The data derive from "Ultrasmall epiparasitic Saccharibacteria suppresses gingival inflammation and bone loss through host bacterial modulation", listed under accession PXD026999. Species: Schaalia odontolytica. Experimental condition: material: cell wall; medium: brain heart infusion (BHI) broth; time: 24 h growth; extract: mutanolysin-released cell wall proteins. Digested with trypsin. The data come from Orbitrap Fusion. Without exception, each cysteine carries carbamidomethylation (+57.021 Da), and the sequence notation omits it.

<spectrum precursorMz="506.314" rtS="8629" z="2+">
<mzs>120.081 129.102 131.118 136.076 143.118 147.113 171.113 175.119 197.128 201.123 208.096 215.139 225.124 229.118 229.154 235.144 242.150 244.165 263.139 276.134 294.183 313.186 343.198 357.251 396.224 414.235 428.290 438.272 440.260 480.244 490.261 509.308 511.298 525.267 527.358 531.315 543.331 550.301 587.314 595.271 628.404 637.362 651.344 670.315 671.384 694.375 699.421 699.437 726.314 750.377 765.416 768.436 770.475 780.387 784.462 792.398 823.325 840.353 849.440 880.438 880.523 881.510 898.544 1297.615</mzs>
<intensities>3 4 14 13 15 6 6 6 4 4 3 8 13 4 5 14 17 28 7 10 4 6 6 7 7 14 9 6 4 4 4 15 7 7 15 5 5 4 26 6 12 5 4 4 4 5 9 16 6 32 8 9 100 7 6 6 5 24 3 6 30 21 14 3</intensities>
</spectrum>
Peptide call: IQAATVALPK
ID confidence: 0.99
Molecular formula: C46H82N12O13; Monoisotopic mass: 1010.6124 Da; Matched intensity: 49%; Cleavages seen: 9 of 9; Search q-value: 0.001
Explained peaks: 147.113 = y(1); 244.165 = y(2); 357.251 = y(3); 428.290 = y(4); 527.358 = y(5); 628.404 = y(6); 699.437 = y(7); 770.475 = y(8); 898.544 = y(9); 242.150 = b(2); 313.186 = b(3); 129.102 = y(1)-H2O; 880.523 = y(9)-H2O; 881.510 = y(9)-NH3; 225.124 = b(2)-NH3; 637.362 = b(7)-H2O; 143.118 = internal VA-CO; 171.113 = internal VA; 201.123 = internal TV; 343.198 = internal AATV